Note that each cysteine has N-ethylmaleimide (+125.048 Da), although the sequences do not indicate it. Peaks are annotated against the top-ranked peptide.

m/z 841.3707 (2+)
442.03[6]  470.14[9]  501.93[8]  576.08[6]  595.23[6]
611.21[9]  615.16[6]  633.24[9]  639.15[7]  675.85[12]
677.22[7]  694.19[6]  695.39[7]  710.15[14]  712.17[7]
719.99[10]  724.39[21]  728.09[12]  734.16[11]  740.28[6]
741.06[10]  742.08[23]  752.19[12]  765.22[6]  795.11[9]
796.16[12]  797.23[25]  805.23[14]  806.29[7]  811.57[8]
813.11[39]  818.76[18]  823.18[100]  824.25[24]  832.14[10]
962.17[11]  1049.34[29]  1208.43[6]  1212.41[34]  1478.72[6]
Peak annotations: 442.03 (a5); 470.14 (b5); 576.08 (y5); 615.16 (b6-H2O); 633.24 (b6); 677.22 (y6); 734.16 (y7); 813.11 (y14 2+); 832.14 (parent-H2O 2+); 962.17 (y8); 1049.34 (y9); 1212.41 (y10)
Proposed peptides: {"GLADIYSCGTDEQGK": 0.99}
Formula: C70H108N18O28S | Mass error: -1.9 ppm | Cleavages seen: 7 of 14 | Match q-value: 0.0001 | Order taken from the database: L2-I5, D11-K15

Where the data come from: The digestion used trypsin. Instrument: Orbitrap Fusion Lumos; fragmentation: CID. Fragment tolerance: 0.5 m/z.